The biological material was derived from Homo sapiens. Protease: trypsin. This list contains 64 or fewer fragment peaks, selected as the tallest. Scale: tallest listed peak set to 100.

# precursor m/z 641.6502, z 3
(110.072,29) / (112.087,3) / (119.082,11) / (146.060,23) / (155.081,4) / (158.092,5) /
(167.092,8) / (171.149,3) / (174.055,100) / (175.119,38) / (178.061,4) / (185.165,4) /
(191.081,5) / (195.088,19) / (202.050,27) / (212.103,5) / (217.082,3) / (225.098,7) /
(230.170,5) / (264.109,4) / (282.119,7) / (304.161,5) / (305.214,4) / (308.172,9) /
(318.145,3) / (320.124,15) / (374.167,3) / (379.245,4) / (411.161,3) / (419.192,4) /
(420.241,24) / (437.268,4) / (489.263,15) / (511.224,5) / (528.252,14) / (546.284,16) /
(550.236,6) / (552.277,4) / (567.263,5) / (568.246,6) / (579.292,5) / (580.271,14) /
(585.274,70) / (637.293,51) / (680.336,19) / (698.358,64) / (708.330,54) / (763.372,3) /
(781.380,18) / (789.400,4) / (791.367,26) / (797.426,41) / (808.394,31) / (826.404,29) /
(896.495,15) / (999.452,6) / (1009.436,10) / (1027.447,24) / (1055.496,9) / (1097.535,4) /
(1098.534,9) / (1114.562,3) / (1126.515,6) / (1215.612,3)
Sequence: (+304.21)-DC(+57.02)GATW(+31.99)VVLGHSER (prob. 0.90)
Modified residues: a TMTpro tag on the N-terminus, carbamidomethylation on C2 and dioxidation on W6
Precursor error: +0.6 ppm
Cleavages seen: 12 of 13
Residues the ladder does not order: H11-S12
Fragment annotation:
175.119: y1
304.161: y2
528.252: y4
585.274: y5
698.358: y6
797.426: y7
896.495: y8
1114.562: y9
1215.612: y10
420.241: b1
580.271: b2
637.293: b3
708.330: b4
1027.447: b6
1126.515: b7
158.092: y1-NH3
374.167: y3-NH3
511.224: y4-NH3
567.263: y5-H2O
568.246: y5-NH3
1097.535: y9-NH3
791.367: b5-H2O
1009.436: b6-H2O
552.277: a2
680.336: a4
999.452: a6
167.092: internal GH-CO
195.088: internal GH
217.082: internal SE
225.098: internal HS
264.109: internal GHS-H2O
282.119: internal GHS
308.172: internal LGH
318.145: internal W(+31.99)V
320.124: internal TW(+31.99)
411.161: internal GHSE
419.192: internal TW(+31.99)V
110.072: imm H
112.087: imm R-NH3
305.214: cleaved tag